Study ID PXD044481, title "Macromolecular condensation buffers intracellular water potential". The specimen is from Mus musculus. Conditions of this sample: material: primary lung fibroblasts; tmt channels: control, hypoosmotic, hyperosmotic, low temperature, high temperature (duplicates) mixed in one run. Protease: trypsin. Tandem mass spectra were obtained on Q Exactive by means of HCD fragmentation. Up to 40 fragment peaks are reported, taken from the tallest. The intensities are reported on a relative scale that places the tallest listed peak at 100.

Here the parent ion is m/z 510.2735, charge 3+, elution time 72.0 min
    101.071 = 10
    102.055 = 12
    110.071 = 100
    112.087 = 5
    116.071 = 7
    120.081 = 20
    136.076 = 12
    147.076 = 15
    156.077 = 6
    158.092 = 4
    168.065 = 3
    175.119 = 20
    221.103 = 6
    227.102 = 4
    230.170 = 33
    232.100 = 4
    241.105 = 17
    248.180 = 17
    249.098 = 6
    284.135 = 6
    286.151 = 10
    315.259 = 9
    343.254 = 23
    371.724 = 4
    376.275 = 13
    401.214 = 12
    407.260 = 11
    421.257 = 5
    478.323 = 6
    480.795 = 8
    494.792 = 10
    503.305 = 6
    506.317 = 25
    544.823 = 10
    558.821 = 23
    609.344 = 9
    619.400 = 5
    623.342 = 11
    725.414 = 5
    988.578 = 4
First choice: [+229.1629]-LRENVFQEHQ, 99%
Error: -0.7 ppm | Explained intensity: 59% | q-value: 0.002 | Protein's organism: Mus musculus | Observed mass: 1527.799 Da | Peptide ends: one end was not made by the enzyme | Order not shown by the fragments: R2-N4
Peak annotations: 110.071 [immonium H], 230.170 [intact tag], 558.821 [b7^2], 343.254 [b1], 120.081 [immonium F], 147.076 [y1], 102.055 [immonium E], 623.342 [b8^2], 101.071 [immonium Q], 494.792 [b6^2], 286.151 [RE internal], 315.259 [a1], 284.135 [y2], 421.257 [b5^2], 112.087 [immonium R-NH3], 725.414 [b4-NH3], 988.578 [b6], 371.724 [b4^2]